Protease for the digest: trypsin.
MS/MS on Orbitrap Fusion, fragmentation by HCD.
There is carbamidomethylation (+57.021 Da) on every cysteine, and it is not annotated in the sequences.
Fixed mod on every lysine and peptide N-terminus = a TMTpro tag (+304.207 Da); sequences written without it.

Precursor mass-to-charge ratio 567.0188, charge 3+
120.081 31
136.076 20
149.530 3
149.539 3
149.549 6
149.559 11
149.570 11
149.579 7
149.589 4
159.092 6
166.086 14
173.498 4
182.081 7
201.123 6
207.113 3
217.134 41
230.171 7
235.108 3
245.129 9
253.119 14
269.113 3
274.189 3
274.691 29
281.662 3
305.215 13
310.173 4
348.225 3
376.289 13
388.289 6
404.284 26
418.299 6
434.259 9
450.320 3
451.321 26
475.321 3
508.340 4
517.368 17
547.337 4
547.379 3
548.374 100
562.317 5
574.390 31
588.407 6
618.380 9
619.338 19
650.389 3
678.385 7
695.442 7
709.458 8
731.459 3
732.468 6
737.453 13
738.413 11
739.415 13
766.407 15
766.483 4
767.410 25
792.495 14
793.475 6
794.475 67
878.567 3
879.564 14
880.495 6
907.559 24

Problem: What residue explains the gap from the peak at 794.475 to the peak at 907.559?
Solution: The gap comes to 113.084. The residue that fits is leucine or isoleucine (L/I), residue mass 113.084.

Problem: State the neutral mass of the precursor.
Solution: The neutral mass is 1698.035 Da, from (m/z − 1.00728) × 3.

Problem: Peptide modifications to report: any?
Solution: No, none.

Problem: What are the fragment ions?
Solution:
548.374  y2
794.475  b5
217.134  int. PF-CO
120.081  imm(F)
574.390  b3
274.691  y2^2
451.321  y1
404.284  b1
907.559  b6
136.076  imm(Y)
517.368  b2
879.564  a6
792.495  y4
305.215  intact tag
737.453  b4
376.289  a1
245.129  int. PF
709.458  a4
695.442  y3
766.483  a5
348.225  y3^2

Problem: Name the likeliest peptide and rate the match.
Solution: VIGYGLPFPK [99%]

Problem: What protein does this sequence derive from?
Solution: DnaJ homolog subfamily B member 4 (Dnajb4, Q9D832), residues 293 to 302.

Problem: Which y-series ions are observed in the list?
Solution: y1, y2, y3 and y4.

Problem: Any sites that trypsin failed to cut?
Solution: Zero.